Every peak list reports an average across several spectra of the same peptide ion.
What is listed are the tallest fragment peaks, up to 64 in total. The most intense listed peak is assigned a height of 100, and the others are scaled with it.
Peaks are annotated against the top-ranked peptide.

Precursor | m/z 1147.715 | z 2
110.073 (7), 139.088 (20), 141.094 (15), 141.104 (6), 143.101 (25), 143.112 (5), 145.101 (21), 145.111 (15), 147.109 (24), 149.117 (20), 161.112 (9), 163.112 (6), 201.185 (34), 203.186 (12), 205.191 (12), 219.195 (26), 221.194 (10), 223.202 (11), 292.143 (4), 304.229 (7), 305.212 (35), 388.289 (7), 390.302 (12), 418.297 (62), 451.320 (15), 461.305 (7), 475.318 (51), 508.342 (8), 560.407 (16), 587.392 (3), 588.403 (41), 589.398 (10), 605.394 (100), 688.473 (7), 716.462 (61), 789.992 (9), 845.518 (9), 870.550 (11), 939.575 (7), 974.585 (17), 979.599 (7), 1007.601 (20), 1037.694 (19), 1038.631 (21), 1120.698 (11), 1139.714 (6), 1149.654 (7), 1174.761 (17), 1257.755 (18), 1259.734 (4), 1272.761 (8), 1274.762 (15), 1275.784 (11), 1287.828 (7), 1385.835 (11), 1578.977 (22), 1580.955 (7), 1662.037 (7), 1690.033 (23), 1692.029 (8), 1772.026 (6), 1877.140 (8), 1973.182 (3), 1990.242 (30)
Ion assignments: {"y1": 451.320, "y2": 508.342, "y3": 605.394, "y4": 1037.694, "y5": 1174.761, "y6": 1287.828, "y9": 1578.977, "y9^2": 789.992, "y12": 1877.140, "b1": 418.297, "b2": 475.318, "b3": 588.403, "b4": 716.462, "b6": 870.550, "b7": 1007.601, "b8": 1120.698, "b9": 1257.755, "b10": 1690.033, "b10^2": 845.518, "y3-H2O": 587.392, "a1": 390.302, "a3": 560.407, "a4": 688.473, "a7": 979.599, "a10": 1662.037, "PGH internal": 292.143, "PGHIHK[+304.2054] internal": 974.585, "immonium H": 110.073, "tag ion": 305.212, "b3 13C": 589.398}
Putative peptide: [+304.2054]-IGIQPGHIHK[+304.2054]PGK[+304.2054], near certain, 99%
Modifications: an iTRAQ 8-plex tag on the N-terminus, an iTRAQ 8-plex tag on K10 and an iTRAQ 8-plex tag on K13 | Molecular formula: C84[13C]21H176N29[15N]3O24 | Matched intensity: 59% | Bond coverage: 11 of 12 | Source protein: Succinate--CoA ligase [ADP-forming] subunit alpha (sucD, P0AGE9) | Location: 135-147

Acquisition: Source organism: Escherichia coli. Ion dissociation was performed by HCD.